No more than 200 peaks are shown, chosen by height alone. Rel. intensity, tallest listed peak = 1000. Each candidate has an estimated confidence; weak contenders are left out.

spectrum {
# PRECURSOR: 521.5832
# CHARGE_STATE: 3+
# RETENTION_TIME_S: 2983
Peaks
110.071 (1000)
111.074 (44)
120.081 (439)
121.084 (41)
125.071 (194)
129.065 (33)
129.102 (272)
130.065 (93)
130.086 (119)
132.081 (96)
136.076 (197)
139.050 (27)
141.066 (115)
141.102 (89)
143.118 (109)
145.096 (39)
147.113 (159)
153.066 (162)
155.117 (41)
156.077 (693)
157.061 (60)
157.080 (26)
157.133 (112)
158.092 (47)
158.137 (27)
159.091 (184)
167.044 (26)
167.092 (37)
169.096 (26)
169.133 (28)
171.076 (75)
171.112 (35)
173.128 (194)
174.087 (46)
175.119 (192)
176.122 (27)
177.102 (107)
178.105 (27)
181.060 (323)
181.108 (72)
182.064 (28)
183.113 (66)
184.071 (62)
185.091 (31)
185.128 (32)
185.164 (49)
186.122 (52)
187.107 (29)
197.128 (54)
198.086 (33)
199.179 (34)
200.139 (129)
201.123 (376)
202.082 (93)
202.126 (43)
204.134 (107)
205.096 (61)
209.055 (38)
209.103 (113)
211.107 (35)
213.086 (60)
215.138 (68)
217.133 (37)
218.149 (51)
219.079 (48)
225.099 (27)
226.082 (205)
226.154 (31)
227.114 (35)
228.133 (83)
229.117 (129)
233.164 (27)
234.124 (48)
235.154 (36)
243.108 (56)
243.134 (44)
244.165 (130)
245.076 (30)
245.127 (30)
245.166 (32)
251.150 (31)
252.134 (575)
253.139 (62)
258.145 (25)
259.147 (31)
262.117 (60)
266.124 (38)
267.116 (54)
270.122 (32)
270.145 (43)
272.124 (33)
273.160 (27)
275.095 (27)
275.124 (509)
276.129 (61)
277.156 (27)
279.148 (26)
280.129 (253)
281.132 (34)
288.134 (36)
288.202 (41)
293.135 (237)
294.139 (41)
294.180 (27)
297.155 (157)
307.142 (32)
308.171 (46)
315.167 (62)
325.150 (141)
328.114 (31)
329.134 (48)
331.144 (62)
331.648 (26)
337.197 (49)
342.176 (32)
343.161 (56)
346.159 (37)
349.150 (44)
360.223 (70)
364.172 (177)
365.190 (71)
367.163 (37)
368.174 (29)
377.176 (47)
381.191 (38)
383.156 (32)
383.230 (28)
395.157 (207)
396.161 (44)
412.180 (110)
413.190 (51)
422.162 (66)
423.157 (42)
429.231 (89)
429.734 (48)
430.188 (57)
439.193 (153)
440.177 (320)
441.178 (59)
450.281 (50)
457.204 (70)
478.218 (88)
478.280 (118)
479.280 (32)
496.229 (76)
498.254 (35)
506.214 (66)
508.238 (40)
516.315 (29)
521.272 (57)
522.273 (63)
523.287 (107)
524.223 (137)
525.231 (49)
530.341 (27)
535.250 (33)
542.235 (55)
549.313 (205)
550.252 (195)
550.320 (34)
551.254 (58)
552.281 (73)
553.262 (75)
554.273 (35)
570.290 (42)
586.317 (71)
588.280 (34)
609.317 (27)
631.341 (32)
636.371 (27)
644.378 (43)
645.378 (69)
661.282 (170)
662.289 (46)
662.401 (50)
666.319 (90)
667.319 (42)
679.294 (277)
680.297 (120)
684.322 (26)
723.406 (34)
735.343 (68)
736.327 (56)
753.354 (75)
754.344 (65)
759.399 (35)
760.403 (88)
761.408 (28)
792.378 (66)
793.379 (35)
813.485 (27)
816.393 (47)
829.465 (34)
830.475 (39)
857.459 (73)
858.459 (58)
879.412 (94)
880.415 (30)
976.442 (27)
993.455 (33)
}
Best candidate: [+57.0215]-QGVDLNSIEWAHH
Confidence in the match: less likely
Other possibilities: nothing close
Observed mass: 1561.728 Da
Assignments:
m/z 110.071: H immonium
m/z 111.074: H immonium M+1
m/z 156.077: y1
m/z 157.080: y1 M+1
m/z 158.092: a1
m/z 159.091: W immonium
m/z 225.099: b2-H2O
m/z 226.082: b2-NH3
m/z 243.108: b2
m/z 272.124: internal GVD
m/z 275.124: y2-H2O
m/z 276.129: y2-H2O M+1
m/z 293.135: y2
m/z 294.139: y2 M+1
m/z 297.155: internal LNS-H2O
m/z 315.167: internal LNS
m/z 325.150: b3-NH3
m/z 331.144: y5-H2O^2
m/z 331.648: y5-H2O^2 M+1
m/z 342.176: b3
m/z 343.161: internal DLN
m/z 346.159: y3-H2O
m/z 364.172: y3
m/z 439.193: b4-H2O
m/z 440.177: b4-NH3
m/z 441.178: b4-NH3 M+1
m/z 457.204: b4
m/z 524.223: internal EWAH
m/z 525.231: internal EWAH M+1
m/z 550.252: y4
m/z 551.254: y4 M+1
m/z 552.281: b5-H2O
m/z 553.262: b5-NH3
m/z 570.290: b5
m/z 661.282: y5-H2O
m/z 662.289: y5-H2O M+1
m/z 666.319: b6-H2O
m/z 667.319: b6-H2O M+1
m/z 679.294: y5
m/z 680.297: y5 M+1
m/z 753.354: b7-H2O
m/z 792.378: y6
m/z 793.379: y6 M+1
m/z 879.412: y7
m/z 880.415: y7 M+1
m/z 993.455: y8

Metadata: The sample was taken from Escherichia coli. Digested with trypsin. Fragment spectra were generated by HCD and measured on Q Exactive.